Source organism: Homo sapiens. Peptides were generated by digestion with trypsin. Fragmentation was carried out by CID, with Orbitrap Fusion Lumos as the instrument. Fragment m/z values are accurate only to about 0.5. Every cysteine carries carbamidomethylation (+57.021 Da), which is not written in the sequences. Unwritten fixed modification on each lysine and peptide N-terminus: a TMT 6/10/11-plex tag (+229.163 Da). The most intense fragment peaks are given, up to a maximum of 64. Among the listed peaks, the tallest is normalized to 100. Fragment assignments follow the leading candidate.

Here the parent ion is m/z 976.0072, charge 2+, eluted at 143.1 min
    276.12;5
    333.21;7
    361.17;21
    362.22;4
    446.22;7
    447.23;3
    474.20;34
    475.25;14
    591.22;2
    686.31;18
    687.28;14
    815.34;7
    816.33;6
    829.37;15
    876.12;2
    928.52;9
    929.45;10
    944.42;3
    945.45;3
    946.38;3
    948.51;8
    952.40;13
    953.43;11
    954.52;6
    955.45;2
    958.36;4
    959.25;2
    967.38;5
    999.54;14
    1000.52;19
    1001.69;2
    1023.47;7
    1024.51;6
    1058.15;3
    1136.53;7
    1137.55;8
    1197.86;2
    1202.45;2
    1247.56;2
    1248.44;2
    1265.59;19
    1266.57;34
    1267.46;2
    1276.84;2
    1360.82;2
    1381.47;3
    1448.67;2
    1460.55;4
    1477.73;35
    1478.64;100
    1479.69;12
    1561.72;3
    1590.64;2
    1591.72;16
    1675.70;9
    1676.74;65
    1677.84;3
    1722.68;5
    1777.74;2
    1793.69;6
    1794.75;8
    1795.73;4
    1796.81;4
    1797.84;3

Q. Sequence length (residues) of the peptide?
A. Its length is 15 residues.

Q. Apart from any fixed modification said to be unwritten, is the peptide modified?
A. None to report.

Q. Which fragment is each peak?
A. y2 +TR at 276.12 | y5 +SLD at 591.22 | y8 +PTY at 952.40 | y9 +A at 1023.47 | y10 +L at 1136.53 | y11 +E at 1265.59 | y13 +PD at 1477.73 | b1 +M at 361.17 | b2 +I at 474.20 | b4 +PD at 686.31 | b5 +E at 815.34 | b6 +L at 928.52 | b7 +A at 999.54 | b13 at 1675.70 | y11-H2O at 1247.56 | y13-NH3 at 1460.55 | a1 at 333.21 | a2 at 446.22 | b1 M+1 at 362.22 | b2 M+1 at 475.25 | y9 M+1 at 1024.51

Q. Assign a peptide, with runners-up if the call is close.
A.
* MIPDELAPTYSLDTR: 99%